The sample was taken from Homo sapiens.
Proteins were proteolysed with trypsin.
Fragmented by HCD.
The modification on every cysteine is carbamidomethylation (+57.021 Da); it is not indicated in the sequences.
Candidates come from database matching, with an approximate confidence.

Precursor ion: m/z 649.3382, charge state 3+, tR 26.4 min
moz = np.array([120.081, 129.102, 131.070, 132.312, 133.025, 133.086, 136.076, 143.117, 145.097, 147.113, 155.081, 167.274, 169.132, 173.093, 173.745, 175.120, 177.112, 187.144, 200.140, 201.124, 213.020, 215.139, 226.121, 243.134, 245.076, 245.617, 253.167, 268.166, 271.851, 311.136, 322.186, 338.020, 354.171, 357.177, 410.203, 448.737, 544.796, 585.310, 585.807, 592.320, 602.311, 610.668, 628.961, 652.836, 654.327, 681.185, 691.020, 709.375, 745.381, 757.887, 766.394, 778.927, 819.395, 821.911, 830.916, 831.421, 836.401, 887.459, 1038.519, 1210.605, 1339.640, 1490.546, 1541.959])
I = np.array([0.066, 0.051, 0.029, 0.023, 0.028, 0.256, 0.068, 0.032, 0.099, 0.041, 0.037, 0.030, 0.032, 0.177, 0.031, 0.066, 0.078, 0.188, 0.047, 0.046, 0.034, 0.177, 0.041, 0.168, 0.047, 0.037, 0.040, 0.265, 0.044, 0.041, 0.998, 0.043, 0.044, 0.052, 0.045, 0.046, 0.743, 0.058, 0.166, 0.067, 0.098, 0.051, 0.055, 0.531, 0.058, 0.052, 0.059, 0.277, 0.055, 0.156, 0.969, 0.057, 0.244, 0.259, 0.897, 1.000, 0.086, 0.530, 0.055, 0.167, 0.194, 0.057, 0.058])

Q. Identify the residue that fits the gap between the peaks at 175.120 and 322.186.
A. The match is phenylalanine (F): gap 147.066, residue mass 147.068.

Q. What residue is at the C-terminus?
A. Arginine (R).

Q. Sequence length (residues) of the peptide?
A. Length: 17 residues.

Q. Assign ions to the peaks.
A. 175.120 (y1), 322.186 (y2), 819.395 (y7), 410.203 (y7 2+), 544.796 (y9 2+), 602.311 (y10 2+), 652.836 (y11 2+), 709.375 (y12 2+), 766.394 (y13 2+), 830.916 (y14 2+), 887.459 (y15 2+), 173.093 (b2), 757.887 (y13-NH3 2+), 821.911 (y14-H2O 2+), 155.081 (b2-H2O), 268.166 (b3-H2O), 145.097 (a2), 187.144 (int TL-CO), 215.139 (int TL), 243.134 (int LE), 245.076 (int ED), 357.177 (int LEN), 120.081 (imm F), 831.421 (y14 2+ isotope)

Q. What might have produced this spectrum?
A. ATLENITN(+0.98)LRPVGEDFR
Estimated confidence: 0.99

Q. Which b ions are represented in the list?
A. b2.

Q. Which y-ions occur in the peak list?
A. y1, y2, y7, y9, y10, y11, y12, y13, y14 and y15.

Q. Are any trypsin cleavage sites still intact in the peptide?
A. There are none.